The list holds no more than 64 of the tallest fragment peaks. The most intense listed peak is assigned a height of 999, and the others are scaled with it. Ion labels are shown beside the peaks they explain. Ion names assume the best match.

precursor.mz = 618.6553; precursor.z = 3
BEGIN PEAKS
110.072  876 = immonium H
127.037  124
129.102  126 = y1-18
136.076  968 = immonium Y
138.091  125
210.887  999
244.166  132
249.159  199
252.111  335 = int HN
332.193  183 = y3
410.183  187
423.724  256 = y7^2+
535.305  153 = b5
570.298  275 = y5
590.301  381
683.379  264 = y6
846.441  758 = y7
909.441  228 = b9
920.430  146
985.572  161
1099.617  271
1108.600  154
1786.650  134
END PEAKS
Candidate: GLIHNSESAVYLTHQGK, probability 90%
Modifications: none
Formula: C81H128N24O26
Mass error: +0.5 ppm
Explained intensity: 59%
Protein: Heme chaperone HemW (hemW, P54304)
Residues: 349-365
Observed mass: 1852.944 Da
Order not fixed by the main ion series: G1-N5, S6-A9, T13-H14, Q15-K17

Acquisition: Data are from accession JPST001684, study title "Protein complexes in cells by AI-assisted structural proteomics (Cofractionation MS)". The material is from Bacillus subtilis subsp. subtilis str. 168. The sample: strain: 168. The protease used was trypsin. The peptides were measured on Q Exactive.